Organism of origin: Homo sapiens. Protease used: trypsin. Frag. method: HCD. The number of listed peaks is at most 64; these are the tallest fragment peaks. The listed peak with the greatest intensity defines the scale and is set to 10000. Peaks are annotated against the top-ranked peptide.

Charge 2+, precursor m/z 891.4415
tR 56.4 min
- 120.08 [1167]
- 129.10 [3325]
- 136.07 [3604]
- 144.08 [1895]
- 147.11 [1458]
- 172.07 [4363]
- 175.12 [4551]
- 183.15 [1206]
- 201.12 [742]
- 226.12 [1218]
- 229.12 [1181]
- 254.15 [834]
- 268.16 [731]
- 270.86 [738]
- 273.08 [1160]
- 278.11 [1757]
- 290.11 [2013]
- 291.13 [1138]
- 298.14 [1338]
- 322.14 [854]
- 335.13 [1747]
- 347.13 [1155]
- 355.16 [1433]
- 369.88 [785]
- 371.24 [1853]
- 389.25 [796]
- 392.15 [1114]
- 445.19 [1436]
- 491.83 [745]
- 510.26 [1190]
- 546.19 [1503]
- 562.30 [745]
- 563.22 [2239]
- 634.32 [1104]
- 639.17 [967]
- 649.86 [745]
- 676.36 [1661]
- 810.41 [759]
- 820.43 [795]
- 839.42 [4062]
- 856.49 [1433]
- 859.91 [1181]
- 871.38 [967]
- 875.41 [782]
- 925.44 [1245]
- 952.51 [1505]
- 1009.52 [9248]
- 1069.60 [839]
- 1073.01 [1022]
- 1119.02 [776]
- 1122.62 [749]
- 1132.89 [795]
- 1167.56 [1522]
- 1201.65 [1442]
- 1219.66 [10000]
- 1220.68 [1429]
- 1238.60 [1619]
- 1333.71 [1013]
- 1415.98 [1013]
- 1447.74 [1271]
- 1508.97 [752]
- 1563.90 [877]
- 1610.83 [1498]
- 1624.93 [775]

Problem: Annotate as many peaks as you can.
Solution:
175.12 → y(1)
389.25 → y(3)
676.36 → y(6)
839.42 → y(7)
952.51 → y(8)
1009.52 → y(9)
1122.62 → y(10)
1219.66 → y(11)
1333.71 → y(12)
1447.74 → y(13)
1610.83 → y(14)
172.07 → b(1)
335.13 → b(2)
563.22 → b(4)
371.24 → y(3)-H2O
1201.65 → y(11)-H2O
546.19 → b(4)-NH3
925.44 → b(8)-H2O
144.08 → a(1)
268.16 → internal-PIG
278.11 → internal-YN
322.14 → internal-YSA
392.15 → internal-YNN
136.07 → Y immonium

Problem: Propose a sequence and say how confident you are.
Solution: [Carbamyl]-QYNNPIGLYSAETLR (99%)